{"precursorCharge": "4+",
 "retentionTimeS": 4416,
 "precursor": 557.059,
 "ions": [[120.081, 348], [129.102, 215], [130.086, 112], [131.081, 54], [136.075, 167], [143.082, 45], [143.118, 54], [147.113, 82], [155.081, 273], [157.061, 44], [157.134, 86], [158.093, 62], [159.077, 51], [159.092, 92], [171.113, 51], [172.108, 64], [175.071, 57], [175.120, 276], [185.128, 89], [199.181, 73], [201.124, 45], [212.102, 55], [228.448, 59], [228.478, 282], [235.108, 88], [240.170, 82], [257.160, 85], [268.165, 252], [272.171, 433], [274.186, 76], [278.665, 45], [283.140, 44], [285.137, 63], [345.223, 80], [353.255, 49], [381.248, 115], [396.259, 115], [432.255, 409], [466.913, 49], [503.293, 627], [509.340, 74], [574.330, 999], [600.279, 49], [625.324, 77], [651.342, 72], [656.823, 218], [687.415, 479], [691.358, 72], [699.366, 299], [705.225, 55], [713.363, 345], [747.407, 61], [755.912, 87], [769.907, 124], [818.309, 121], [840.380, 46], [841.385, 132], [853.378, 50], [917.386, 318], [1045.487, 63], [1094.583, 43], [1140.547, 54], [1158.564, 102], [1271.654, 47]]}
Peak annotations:
- internal-AS-CO, 131.08
- internal-AA, 143.08
- internal-GI-CO, 143.12
- internal-PG, 155.08
- internal-IA-CO, 157.13
- y1-NH3, 158.09
- internal-AS, 159.08
- internal-GI, 171.11
- a2, 175.07
- y1, 175.12
- internal-IA, 185.13
- y2-NH3, 257.16
- internal-IPG, 268.17
- y2, 274.19
- y6-H2O 2+, 278.67
- y3, 345.22
- internal-IPGI, 381.25
- internal-KIPG, 396.26
- y4, 432.26
- y5, 503.29
- y6, 574.33
- b19 3+, 651.34
- b12 2+, 656.82
- y7, 687.42
- b6, 705.23
- b13 2+, 713.36
- b14 2+, 769.91
- b7, 818.31
- b8, 917.39
- b9, 1045.49
- b10-H2O, 1140.55
- b10, 1158.56
Likeliest peptide: SDMM(+15.99)SHLVKIPGIIIAASAVR - possible; else SDM(+15.99)MSHLVKIPGIIIAASAVR - possible
From protein: DNA replication licensing factor MCM5 (MCM5, P33992) | Protein positions: 142-162 | Taxon: Homo sapiens | Neutral mass: 2224.207 Da

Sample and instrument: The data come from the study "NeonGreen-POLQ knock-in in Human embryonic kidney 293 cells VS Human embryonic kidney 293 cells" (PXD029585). Organism of origin: Homo sapiens. Sample conditions: strain: HEK-293T; material: nuclear extract; extract: mNeonGreen-Trap immunoprecipitation. Proteins were proteolysed with trypsin. The instrument in this experiment was Orbitrap Exploris 480; ions were fragmented by HCD.